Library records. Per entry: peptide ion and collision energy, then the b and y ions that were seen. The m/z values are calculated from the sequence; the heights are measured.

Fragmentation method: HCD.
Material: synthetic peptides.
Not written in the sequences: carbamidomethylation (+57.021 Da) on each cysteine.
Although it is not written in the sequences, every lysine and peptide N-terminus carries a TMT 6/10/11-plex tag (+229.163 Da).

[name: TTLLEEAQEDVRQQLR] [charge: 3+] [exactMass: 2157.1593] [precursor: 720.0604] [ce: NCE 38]
m/z (Th),abundance,Annotation
175.12,35,y1
288.20,5,y2
331.22,9,b1
350.71,2,y5²⁺
400.25,100,y6²⁺
416.26,4,y3
432.27,11,b2
457.76,9,y7²⁺
522.28,1,y8²⁺
544.32,10,y4
545.35,26,b3
586.31,2,y9²⁺
621.83,15,y10²⁺
658.43,22,b4
686.35,8,y11²⁺
750.87,2,y12²⁺
787.48,22,b5
799.49,5,y6
807.42,4,y13²⁺
807.93,6,b12²⁺
863.96,3,y14²⁺
914.48,6,y15²⁺
916.52,14,b6
935.99,4,b14²⁺
987.56,6,b7
992.53,5,b15²⁺
1115.61,2,b8
1244.66,1,b9
1359.68,5,b10
$$$$

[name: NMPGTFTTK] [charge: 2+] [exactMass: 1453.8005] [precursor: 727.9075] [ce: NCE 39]
m/z (Th),abundance,Annotation
344.21,100,b1
376.28,24,y1
475.25,47,b2
477.32,17,y2
490.78,1,y7²⁺
572.31,2,b3
578.37,18,y3
629.33,4,b4
725.44,10,y4
730.38,7,b5
826.49,6,y5
877.44,4,b6
883.51,7,y6
978.49,2,b7
980.56,35,y7
1079.54,1,b8
1111.60,6,y8
$$$$

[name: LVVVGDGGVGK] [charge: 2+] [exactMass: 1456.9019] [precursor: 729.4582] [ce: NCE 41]
m/z (Th),abundance,Annotation
343.25,100,b1
376.28,22,y1
433.30,38,y2
442.32,95,b2
532.37,8,y3
541.39,61,b3
589.39,8,y4
640.46,18,b4
646.41,53,y5
697.48,5,b5
761.44,9,y6
812.51,15,b6
818.46,30,y7
869.53,3,b7
917.53,19,y8
926.55,8,b8
1016.59,12,y9
1025.62,3,b9
1082.64,1,b10
1115.66,7,y10
$$$$

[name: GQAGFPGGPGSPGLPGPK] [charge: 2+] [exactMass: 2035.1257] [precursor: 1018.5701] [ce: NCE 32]
m/z (Th),abundance,Annotation
287.19,2,b1
376.28,1,y1
415.25,7,b2
473.33,14,y2
486.29,8,b3
530.35,4,y3
543.31,13,b4
627.40,100,y4
673.89,6,y13²⁺
690.38,49,b5
740.49,4,y5
747.42,1,y14²⁺
787.43,1,b6
797.51,2,y6
844.45,5,b7
894.56,24,y7
901.47,9,b8
981.59,2,y8
1038.61,1,y9
1055.55,3,b10
1135.67,4,y10
1142.58,13,b11
1192.69,3,y11
1296.65,3,b13
1346.76,13,y13
1409.74,11,b14
$$$$

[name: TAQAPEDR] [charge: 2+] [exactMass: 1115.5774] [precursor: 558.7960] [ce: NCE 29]
m/z (Th),abundance,Annotation
175.12,100,y1
290.15,80,y2
331.22,19,b1
402.26,10,b2
516.24,10,y4
530.31,26,b3
587.28,6,y5
601.35,57,b4
786.37,24,y7
827.45,75,b6
942.47,86,b7
$$$$

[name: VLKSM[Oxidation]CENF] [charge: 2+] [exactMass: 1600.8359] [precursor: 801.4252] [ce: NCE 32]
m/z (Th),abundance,Annotation
166.09,5,y1
280.13,11,y2
329.24,88,b1
442.32,34,b2
443.81,19,b4²⁺
517.33,16,b5²⁺
569.20,5,y4
597.34,18,b6²⁺
661.86,76,b7²⁺
718.89,100,b8²⁺
799.58,23,b3
803.27,1,y6
886.61,7,b4
1033.65,3,b5
1160.53,5,y7
1273.61,11,y8
$$$$

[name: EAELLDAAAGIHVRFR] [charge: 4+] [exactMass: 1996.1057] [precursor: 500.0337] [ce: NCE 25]
m/z (Th),abundance,Annotation
175.12,2,y1
366.55,2,y10³⁺
404.89,2,y11³⁺
430.25,3,b2
442.59,3,y12³⁺
442.76,14,y7²⁺
478.29,29,y3
513.80,37,y9²⁺
549.32,41,y10²⁺
559.29,35,b3
606.83,100,y11²⁺
608.34,6,b15³⁺
663.38,15,y12²⁺
672.38,70,b4
719.92,1,y13²⁺
785.46,8,b5
900.49,7,b6
$$$$

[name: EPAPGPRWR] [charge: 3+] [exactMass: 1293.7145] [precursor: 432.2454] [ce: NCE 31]
m/z (Th),abundance,Annotation
175.12,17,y1
307.68,4,y4²⁺
336.19,1,y5²⁺
359.21,74,b1
361.20,5,y2
384.72,22,y6²⁺
420.24,3,y7²⁺
456.27,22,b2
467.77,15,b7²⁺
468.76,100,y8²⁺
527.30,75,b3
560.81,6,b8²⁺
614.35,2,y4
671.37,3,y5
681.38,8,b5
768.43,9,y6
839.46,1,y7
936.52,3,y8
$$$$

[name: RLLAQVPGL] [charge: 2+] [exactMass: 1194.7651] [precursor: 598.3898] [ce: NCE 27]
m/z (Th),abundance,Annotation
286.18,100,y3
385.24,6,y4
406.27,16,b5²⁺
455.81,53,b6²⁺
504.33,12,b7²⁺
532.84,9,b8²⁺
811.54,9,b5
910.60,50,b6
$$$$

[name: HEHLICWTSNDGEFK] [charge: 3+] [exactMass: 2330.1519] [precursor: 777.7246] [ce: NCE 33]
m/z (Th),abundance,Annotation
317.17,100,b3²⁺
367.23,14,b1
373.71,91,b4²⁺
376.28,40,y1
430.25,45,b5²⁺
496.27,55,b2
510.27,63,b6²⁺
523.34,64,y2
603.31,7,b7²⁺
633.33,63,b3
652.39,13,y3
653.83,4,b8²⁺
697.35,3,b9²⁺
709.41,67,y4
746.41,60,b4
754.37,3,b10²⁺
811.88,7,b11²⁺
824.44,33,y5
840.39,2,b12²⁺
859.50,49,b5
904.91,2,b13²⁺
938.48,24,y6
1019.53,13,b6
1025.51,48,y7
1126.56,31,y8
1205.61,3,b7
1312.64,13,y9
1472.67,8,y10
$$$$

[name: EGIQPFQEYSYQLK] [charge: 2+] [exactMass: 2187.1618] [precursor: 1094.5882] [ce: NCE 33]
m/z (Th),abundance,Annotation
359.21,21,b1
376.28,40,y1
416.23,21,b2
489.36,23,y2
529.32,50,b3
580.31,1,y7²⁺
617.42,18,y3
657.38,100,b4
754.43,3,b5
766.40,2,y10²⁺
780.48,11,y4
867.51,16,y5
901.50,9,b6
1029.56,8,b7
1030.58,17,y6
1158.60,9,b8
1159.62,13,y7
1287.68,5,y8
1321.66,4,b9
1408.69,3,b10
1434.75,2,y9
1531.80,22,y10
1571.76,2,b11
1659.86,2,y11
1699.82,2,b12
$$$$

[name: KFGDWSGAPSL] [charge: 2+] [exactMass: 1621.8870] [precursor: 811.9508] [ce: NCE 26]
m/z (Th),abundance,Annotation
219.13,6,y2
316.19,63,y3
387.22,3,y4
546.82,4,b5²⁺
587.43,4,b1
590.33,10,b6²⁺
618.84,26,b7²⁺
654.36,100,b8²⁺
702.89,7,b9²⁺
717.36,4,y7
734.50,1,b2
746.40,20,b10²⁺
906.54,13,b4
1092.62,2,b5
1179.66,3,b6
1236.68,5,b7
1307.71,29,b8
$$$$

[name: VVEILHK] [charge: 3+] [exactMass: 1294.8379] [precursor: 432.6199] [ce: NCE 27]
m/z (Th),abundance,Annotation
257.17,100,y2²⁺
313.71,23,y3²⁺
329.24,4,b1
370.26,7,y4²⁺
376.28,56,y1
428.31,8,b2
460.79,8,b6²⁺
484.31,3,y6²⁺
513.33,78,y2
557.35,60,b3
626.42,10,y3
670.43,67,b4
783.52,38,b5
$$$$